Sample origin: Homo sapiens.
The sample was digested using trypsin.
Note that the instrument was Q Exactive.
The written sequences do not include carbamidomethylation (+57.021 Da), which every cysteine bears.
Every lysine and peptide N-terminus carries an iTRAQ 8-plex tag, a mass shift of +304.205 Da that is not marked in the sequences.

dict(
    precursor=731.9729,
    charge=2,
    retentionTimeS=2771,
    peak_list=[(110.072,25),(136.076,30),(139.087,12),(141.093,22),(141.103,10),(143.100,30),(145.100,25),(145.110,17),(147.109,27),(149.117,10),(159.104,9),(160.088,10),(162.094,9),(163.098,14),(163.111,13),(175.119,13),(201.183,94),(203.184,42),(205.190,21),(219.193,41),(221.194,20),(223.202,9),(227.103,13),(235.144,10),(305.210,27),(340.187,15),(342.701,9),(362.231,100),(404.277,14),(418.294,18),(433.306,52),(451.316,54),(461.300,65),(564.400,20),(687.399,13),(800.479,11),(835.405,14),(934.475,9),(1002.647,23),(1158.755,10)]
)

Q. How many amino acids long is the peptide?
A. 8 residues long.

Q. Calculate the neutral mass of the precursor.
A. Taking the proton mass 1.00728 off the m/z and then multiplying by 2 gives 1461.931 Da.

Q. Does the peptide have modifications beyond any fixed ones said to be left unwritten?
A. Nope.

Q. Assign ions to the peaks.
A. 451.32 -> y1 | 564.40 -> y2 | 1002.65 -> y6 | 362.23 -> b1 | 461.30 -> b2 | 687.40 -> b4 | 800.48 -> b5 | 433.31 -> a2 | 340.19 -> int. PEL | 305.21 -> cleaved tag

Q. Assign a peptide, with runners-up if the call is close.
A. GVPELVLK, 0.99